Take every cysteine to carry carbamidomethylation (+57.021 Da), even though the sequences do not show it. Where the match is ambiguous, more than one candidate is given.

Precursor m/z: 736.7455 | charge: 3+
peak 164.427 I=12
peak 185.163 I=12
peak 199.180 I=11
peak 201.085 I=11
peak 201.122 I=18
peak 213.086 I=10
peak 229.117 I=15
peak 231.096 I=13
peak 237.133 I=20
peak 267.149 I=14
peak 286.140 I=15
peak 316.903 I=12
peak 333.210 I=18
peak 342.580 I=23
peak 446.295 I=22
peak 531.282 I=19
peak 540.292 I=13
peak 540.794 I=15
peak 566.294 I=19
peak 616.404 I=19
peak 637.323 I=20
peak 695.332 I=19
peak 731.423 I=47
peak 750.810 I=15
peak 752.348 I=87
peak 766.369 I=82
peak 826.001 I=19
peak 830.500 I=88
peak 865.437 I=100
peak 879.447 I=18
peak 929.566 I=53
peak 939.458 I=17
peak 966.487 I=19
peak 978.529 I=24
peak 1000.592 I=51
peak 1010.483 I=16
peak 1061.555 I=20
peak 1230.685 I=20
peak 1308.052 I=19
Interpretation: VHSELADLLTEAVVDAVLSVK [0.99]
Chemical formula: C98H166N24O33
Monoisotopic mass: 2207.2049 Da
Bond coverage: 14 of 20
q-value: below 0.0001
From protein: CCT6 (MEDL_17464, A0A8S3R0A9)
Neutral mass: 2207.215 Da
Residues whose order the peaks leave open: V1-H2, S3-L5, A16-V17, S19-K21
Fragment annotation:
peak 164.427 I=12 (none)
peak 185.163 I=12 (none)
peak 199.180 I=11 (none)
peak 201.085 I=11 (internal-EA)
peak 201.122 I=18 (internal-LS)
peak 213.086 I=10 (internal-TE-H2O)
peak 229.117 I=15 (internal-DL)
peak 231.096 I=13 (internal-TE)
peak 237.133 I=20 (b2)
peak 267.149 I=14 (none)
peak 286.140 I=15 (internal-VDA)
peak 316.903 I=12 (none)
peak 333.210 I=18 (y3)
peak 342.580 I=23 (none)
peak 446.295 I=22 (y4)
peak 531.282 I=19 (b10-H2O^2)
peak 540.292 I=13 (b10^2)
peak 540.794 I=15 (b10^2 isotope)
peak 566.294 I=19 (b5)
peak 616.404 I=19 (y6)
peak 637.323 I=20 (b6)
peak 695.332 I=19 (none)
peak 731.423 I=47 (y7)
peak 750.810 I=15 (none)
peak 752.348 I=87 (b7)
peak 766.369 I=82 (none)
peak 826.001 I=19 (none)
peak 830.500 I=88 (y8)
peak 865.437 I=100 (b8)
peak 879.447 I=18 (none)
peak 929.566 I=53 (y9)
peak 939.458 I=17 (none)
peak 966.487 I=19 (none)
peak 978.529 I=24 (b9)
peak 1000.592 I=51 (y10)
peak 1010.483 I=16 (none)
peak 1061.555 I=20 (b10-H2O)
peak 1230.685 I=20 (y12)
peak 1308.052 I=19 (none)

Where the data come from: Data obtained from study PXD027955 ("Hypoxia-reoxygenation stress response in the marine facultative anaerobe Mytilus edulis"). Source species: Mytilus edulis. Sample conditions: material: digestive gland mitochondria; extract: phosphoprotein enrichment; treatment: normoxic control. The peptides result from digestion with trypsin. MS used: Q Exactive.